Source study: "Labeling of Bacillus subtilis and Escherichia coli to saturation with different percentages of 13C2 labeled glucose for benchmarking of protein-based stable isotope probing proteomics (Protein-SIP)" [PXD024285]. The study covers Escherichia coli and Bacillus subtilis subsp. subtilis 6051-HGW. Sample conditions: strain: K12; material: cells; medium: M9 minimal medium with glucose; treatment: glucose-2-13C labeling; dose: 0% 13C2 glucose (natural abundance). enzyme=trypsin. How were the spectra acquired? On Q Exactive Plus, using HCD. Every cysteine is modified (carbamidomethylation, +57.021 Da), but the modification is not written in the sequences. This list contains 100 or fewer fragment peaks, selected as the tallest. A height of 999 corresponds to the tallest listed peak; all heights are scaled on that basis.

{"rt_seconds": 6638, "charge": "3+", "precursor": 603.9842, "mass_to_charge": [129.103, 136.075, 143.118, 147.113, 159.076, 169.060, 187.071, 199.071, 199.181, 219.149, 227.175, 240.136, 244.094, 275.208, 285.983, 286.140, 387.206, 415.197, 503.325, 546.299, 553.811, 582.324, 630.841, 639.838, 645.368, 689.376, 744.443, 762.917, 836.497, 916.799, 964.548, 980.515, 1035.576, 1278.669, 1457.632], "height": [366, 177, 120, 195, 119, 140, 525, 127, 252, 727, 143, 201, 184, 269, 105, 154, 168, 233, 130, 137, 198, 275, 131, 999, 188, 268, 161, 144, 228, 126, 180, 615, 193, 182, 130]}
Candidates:
1. EGVFVN(+0.98)GAAQGYLIDKK, almost certain, 99%
PTMs: deamidation on N6
Theoretical neutral mass: 1808.9309 Da
Error: -0.1 ppm
Share of listed intensity explained: 67%
Bond coverage: 12 of 16
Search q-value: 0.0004
Order taken from the database: E1-G2, G11-L13, I14-D15
Labelled peaks:
| m/z | ion |
|---|---|
| 147.11 | y1 |
| 275.21 | y2 |
| 503.33 | y4 |
| 836.50 | y7 |
| 964.55 | y8 |
| 1035.58 | y9 |
| 553.81 | y10^2 |
| 582.32 | y11^2 |
| 1278.67 | y12 |
| 639.84 | y12^2 |
| 689.38 | y13^2 |
| 762.92 | y14^2 |
| 187.07 | b2 |
| 286.14 | b3 |
| 129.10 | y1-H2O |
| 630.84 | y12-H2O^2 |
| 169.06 | b2-H2O |
| 415.20 | b4-H2O |
| 159.08 | a2 |
| 199.18 | int. LI-CO |
| 227.18 | int. LI |
| 244.09 | int. N(+0.98)GA |
| 136.08 | imm(Y) |